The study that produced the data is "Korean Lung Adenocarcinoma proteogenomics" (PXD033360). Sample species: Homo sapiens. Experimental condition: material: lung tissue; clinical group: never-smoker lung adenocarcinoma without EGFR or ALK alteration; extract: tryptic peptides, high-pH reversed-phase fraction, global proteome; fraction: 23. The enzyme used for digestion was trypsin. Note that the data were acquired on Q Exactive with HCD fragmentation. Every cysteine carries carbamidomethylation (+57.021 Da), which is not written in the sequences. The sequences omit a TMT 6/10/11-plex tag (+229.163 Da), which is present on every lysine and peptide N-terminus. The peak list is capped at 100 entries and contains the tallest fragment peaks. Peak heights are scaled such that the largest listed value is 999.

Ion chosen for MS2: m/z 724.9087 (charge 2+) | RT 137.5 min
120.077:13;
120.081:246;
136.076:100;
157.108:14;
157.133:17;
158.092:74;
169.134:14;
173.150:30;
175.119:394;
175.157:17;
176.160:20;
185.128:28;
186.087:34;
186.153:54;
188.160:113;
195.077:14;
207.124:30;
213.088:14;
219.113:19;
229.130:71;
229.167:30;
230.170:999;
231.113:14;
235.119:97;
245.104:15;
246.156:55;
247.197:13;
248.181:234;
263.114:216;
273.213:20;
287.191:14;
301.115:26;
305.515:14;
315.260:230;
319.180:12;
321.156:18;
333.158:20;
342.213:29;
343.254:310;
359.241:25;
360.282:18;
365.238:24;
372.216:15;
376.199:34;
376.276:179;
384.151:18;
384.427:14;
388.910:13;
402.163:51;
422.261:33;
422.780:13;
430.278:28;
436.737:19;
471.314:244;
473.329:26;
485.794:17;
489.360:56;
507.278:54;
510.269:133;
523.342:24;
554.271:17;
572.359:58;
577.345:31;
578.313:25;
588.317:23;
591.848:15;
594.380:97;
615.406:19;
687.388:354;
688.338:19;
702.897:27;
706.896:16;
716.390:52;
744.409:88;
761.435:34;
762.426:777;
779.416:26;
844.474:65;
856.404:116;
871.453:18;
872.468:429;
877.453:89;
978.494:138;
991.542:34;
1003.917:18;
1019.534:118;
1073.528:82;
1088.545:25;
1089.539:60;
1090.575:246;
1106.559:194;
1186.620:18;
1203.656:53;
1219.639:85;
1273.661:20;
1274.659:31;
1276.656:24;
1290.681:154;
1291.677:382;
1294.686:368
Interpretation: LQTDGQFALAR (confidence 99%)
Modified residues: only the fixed ones | Elemental formula: C61[13C]4H106N17[15N]O19 | Precursor mass error: +2.9 ppm | Backbone bonds with an ion: 10 of 10 | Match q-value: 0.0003 | Protein match: Spatacsin (SPG11, Q96JI7) | Position in protein: 1680-1690 | Taxon: Homo sapiens | Neutral mass: 1447.803 Da | Order not fixed by the main ion series: none
What each peak is:
120.08	imm. F
157.11	y(1)-H2O
157.13	internal AL-CO
158.09	y(1)-NH3
175.12	y(1)
185.13	internal AL
186.09	internal GQ
219.11	internal FA
229.13	y(2)-NH3
230.17	tag ion
246.16	y(2)
301.12	internal DGQ
315.26	a(1)
333.16	internal GQF
342.21	y(3)-NH3
343.25	b(1)
359.24	y(3)
402.16	internal QTDG
430.28	y(4)
471.31	b(2)
572.36	b(3)
577.35	y(5)
687.39	b(4)
716.39	precursor-NH3^2
744.41	b(5)
762.43	y(7)
844.47	a(6)
872.47	b(6)
877.45	y(8)
978.49	y(9)
991.54	a(7)
1019.53	b(7)
1088.55	y(10)-H2O
1089.54	y(10)-NH3
1090.58	b(8)
1106.56	y(10)
1186.62	b(9)-NH3
1203.66	b(9)